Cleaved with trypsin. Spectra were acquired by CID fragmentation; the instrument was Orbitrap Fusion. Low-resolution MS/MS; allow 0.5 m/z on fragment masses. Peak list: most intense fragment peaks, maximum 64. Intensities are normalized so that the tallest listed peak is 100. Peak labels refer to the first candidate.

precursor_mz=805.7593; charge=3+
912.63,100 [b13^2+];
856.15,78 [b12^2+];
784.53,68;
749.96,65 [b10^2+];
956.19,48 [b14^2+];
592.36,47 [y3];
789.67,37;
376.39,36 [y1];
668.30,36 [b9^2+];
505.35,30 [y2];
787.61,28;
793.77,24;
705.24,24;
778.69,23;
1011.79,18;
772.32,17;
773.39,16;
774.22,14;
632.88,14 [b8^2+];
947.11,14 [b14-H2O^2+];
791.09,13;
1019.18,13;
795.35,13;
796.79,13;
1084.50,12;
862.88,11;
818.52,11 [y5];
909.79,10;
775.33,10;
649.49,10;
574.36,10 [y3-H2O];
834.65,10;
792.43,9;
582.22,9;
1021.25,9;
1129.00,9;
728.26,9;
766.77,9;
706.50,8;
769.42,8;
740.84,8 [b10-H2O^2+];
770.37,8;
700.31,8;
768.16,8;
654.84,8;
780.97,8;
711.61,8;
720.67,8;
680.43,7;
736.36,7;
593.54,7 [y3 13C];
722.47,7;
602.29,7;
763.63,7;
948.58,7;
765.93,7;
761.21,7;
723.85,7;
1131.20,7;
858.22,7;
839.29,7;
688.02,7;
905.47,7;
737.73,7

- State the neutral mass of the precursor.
  Computed: 2414.256 Da. Method: (m/z − 1.00728) × 3.

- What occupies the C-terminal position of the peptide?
  Lysine, symbol K.

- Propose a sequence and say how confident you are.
  [TMT6plex]-GQK[Acetyl]C[Carbamidomethyl]EFQDAYVLLSEK[TMT6plex] [99%]

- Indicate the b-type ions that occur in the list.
  b8, b9, b10, b12, b13 and b14.